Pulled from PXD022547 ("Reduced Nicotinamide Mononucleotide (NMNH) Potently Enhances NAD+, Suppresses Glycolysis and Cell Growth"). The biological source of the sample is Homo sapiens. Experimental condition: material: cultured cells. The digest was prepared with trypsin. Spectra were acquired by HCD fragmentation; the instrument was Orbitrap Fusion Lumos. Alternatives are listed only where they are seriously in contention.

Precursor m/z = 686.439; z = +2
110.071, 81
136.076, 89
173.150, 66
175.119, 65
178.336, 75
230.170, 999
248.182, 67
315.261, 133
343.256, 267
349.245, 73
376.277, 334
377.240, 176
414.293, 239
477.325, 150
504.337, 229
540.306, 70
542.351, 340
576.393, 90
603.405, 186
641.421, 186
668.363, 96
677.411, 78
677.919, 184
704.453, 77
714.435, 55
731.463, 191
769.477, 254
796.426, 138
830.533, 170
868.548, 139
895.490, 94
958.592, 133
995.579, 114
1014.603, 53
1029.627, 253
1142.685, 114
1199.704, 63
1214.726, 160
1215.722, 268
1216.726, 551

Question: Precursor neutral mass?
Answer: 1370.863 Da = 2 × (m/z − 1.00728).

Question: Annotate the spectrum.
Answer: 376.277: y1 +K(+229.16), 504.337: y2 +Q, 603.405: y3 +V, 731.463: y4 +Q, 830.533: y5 +V, 958.592: y6 +Q, 1029.627: y7 +A, 343.256: b1 +(+229.16)-L, 414.293: b2 +A, 542.351: b3 +Q, 641.421: b4 +V, 769.477: b5 +Q, 868.548: b6 +V, 714.435: y4-NH3, 315.261: a1, 230.170: tag ion

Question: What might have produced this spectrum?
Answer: (+229.16)-LAQVQVQK(+229.16) (almost certain, 99%)

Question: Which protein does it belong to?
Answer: Exosome complex component 10 (EXOSC10, Q01780), residues 726 to 733.

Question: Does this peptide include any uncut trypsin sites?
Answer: The peptide contains none.

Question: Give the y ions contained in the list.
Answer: y1, y2, y3, y4, y5, y6 and y7.